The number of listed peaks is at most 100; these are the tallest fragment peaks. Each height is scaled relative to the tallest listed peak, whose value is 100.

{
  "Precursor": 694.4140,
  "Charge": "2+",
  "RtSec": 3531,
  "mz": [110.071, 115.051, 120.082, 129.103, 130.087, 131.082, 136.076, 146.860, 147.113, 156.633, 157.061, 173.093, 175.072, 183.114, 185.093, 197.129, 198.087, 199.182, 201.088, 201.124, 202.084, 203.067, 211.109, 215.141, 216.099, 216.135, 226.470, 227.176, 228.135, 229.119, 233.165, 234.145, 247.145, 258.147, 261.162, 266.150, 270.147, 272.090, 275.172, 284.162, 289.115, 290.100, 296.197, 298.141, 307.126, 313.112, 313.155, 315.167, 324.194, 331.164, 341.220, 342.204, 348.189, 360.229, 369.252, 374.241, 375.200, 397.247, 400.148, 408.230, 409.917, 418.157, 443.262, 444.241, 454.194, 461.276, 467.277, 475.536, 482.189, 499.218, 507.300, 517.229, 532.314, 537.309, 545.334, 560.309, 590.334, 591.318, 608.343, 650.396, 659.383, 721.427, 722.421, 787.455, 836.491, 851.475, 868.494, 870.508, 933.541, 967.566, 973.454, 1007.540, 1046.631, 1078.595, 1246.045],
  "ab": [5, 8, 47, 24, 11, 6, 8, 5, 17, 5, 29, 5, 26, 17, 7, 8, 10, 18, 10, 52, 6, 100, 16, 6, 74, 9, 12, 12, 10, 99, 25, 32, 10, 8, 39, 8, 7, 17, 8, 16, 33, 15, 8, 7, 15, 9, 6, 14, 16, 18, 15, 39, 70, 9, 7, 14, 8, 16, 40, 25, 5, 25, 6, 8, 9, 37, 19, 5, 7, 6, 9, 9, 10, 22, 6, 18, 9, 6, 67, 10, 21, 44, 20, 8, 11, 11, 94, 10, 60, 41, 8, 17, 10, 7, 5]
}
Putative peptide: EVILPSVIYVQK
Confidence: very high, 99%
PTMs: none
Chemical formula: C66H110N14O18
Precursor mass error: +0.9 ppm
Matched intensity: 28%
Cleavages seen: 9 of 11
Measured neutral mass: 1386.813 Da
Annotated peaks: 129.103 y1-H2O | 130.087 y1-NH3 | 136.076 imm. Y | 147.113 y1 | 201.124 a2 | 211.109 b2-H2O | 229.119 b2 | 258.147 y2-NH3 | 266.150 internal PSV-H2O | 275.172 y2 | 284.162 internal PSV | 324.194 b3-H2O | 342.204 b3 | 374.241 y3 | 397.247 internal LPSV | 467.277 y8^2+ | 537.309 y4 | 560.309 internal PSVIY | 650.396 y5 | 659.383 internal PSVIYV | 836.491 y7 | 933.541 y8 | 1046.631 y9
Apparently also in the isolation window: SDSQVFLFLNSK/2 at m/z 692.86, with 203.067 b2 | 234.145 y2 | 290.100 b3 | 348.189 y3 | 418.157 b4 | 461.276 y4 | 517.229 b5 | 608.343 y5 | 721.427 y6 | 868.494 y7 | 967.566 y8

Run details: The peptides result from digestion with trypsin. Fragmentation technique: HCD.